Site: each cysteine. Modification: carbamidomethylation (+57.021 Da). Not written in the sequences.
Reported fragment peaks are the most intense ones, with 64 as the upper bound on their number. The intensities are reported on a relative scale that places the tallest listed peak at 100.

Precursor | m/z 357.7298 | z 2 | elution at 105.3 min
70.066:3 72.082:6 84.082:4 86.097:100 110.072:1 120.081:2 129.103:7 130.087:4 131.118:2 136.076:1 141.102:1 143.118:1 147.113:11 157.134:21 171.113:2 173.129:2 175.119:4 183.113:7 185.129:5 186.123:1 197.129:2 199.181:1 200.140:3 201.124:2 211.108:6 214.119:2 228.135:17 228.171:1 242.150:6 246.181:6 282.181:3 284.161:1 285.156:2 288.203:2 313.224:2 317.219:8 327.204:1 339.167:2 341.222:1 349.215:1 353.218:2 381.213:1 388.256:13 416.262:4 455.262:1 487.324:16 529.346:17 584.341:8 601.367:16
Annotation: y1 at 147.113; y2 at 246.181; y3 at 317.219; y4 at 388.256; y5 at 487.324; y6 at 601.367; b2 at 228.135; b3 at 327.204; y1-H2O at 129.103; y1-NH3 at 130.087; y2-H2O at 228.171; y6-NH3 at 584.341; b2-NH3 at 211.108; b4-NH3 at 381.213; a2 at 200.140; p-NH3++ at 349.215; int. VA-CO at 143.118; int. VA at 171.113; int. NV-CO at 186.123; int. NV at 214.119; int. VAA at 242.150; int. NVA at 285.156; int. VAAV at 341.222; Imm-V at 72.082; Imm-K-NH3 at 84.082; Imm-L/I at 86.097
Rank 1: LNVAAVK, probability 99%
PTMs: none
Chemical formula: C32H59N9O9
Monoisotopic mass: 713.4436 Da
Precursor mass error: +2.1 ppm
Explained intensity: 73%
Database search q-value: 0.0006
Neutral mass: 713.445 Da
Termini: one end was not made by the enzyme
Residues the ladder does not order: none

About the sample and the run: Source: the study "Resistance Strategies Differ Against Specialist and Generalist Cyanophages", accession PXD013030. Sample conditions: organism: Synechococcus; treatment: cyanophage infection. The digestion used trypsin. The measurements used Q Exactive as the mass spectrometer and HCD for fragmentation.